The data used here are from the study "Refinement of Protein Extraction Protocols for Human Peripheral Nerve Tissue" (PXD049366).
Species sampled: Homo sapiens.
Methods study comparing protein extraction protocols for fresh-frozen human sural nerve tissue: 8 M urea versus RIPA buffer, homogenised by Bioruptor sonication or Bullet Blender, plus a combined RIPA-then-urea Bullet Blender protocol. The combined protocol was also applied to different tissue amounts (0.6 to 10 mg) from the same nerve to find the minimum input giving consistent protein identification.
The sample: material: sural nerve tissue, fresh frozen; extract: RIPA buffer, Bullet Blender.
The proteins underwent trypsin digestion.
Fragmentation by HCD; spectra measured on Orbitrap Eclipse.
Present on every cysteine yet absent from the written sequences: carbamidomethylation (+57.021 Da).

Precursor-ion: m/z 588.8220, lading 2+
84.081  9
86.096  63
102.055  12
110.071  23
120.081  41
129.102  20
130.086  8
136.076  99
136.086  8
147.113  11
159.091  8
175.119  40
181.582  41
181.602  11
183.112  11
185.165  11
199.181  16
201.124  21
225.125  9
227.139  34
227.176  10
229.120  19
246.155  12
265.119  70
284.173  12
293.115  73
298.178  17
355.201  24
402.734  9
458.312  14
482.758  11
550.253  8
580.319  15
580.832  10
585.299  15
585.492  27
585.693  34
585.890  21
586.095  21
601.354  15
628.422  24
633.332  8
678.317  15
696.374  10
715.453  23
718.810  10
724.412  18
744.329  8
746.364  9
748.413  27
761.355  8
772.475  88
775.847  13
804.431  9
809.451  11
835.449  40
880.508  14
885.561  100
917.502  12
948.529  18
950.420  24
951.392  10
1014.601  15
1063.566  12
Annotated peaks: 175.119 is y1; 246.155 is y2; 748.413 is y6; 835.449 is y7; 948.529 is y8; 1063.566 is y9; 229.120 is b2; 201.124 is a2; 580.319 is precursor-NH3++; 86.096 is immonium L/I; 120.081 is immonium F
Plausible peptides: {"LDLSFNQIAR": "highly likely, 90%"}
Calculated mass: 1175.6299 Da | Matched intensity: 21% | Cleavages seen: 6 of 9 | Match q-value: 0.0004 | Peptide ends: one end was not made by the enzyme